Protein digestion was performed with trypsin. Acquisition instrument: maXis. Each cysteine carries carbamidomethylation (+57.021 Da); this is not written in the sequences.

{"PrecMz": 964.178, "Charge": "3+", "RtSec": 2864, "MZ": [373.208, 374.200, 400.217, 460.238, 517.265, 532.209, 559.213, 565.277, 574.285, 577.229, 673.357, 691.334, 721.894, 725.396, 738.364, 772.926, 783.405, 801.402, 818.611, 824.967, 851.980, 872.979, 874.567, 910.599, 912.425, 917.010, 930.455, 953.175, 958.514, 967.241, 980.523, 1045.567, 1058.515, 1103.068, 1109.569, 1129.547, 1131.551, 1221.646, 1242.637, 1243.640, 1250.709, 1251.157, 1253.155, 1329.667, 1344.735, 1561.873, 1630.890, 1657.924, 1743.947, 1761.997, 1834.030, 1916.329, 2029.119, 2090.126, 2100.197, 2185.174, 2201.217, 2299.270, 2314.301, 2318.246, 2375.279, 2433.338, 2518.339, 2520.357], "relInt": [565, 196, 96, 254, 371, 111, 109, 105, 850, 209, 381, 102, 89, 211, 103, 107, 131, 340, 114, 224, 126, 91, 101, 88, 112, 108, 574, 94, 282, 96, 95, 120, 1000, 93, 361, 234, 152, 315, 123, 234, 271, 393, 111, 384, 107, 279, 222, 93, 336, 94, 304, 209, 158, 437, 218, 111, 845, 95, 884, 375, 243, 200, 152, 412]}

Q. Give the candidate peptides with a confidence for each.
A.
1) DSSTWLTAFVLKVLSLAQEQVGGSPEK [0.99]

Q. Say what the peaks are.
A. y10+ at 1058.515; y22+ at 2314.301; y6+ at 574.285; y21+ at 2201.217; y9+ at 930.455; y3+ at 373.208; b19+ at 2090.126; b24-NH3++ at 1251.157; y13+ at 1329.667; y7+ at 673.357; y5+ at 517.265; y8+ at 801.402; b16-H2O+ at 1743.947; parent-NH3+++ at 958.514; b14+ at 1561.873; y23++ at 1250.709; y4+ at 460.238; y11+ at 1129.547; b15++ at 824.967; b15-H2O+ at 1630.890; y20+ at 2100.197; b5+ at 577.229; y19+ at 2029.119; b24+ at 2518.339; y8-H2O+ at 783.405; y12+ at 1242.637; b19++ at 1045.567; y9-H2O+ at 912.425; b5-H2O+ at 559.213; b17++ at 917.010; y25++ at 1344.735; b14-NH3++ at 772.926; y11++ at 565.277; b21-H2O+ at 2299.270; b16+ at 1761.997; b16-NH3++ at 872.979

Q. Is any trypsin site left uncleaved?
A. Missed cleavage count: 1; located after K12.

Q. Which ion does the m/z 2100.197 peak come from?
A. The peak at m/z 2100.197 belongs to y20+, i.e. the last 20 residues (AFVLKVLSLAQEQVGGSPEK), charge 1+.

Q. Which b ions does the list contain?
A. b5, b14, b15, b16, b17, b19 and b24.

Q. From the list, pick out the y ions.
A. y3, y4, y5, y6, y7, y8, y9, y10, y11, y12, y13, y19, y20, y21, y22, y23 and y25.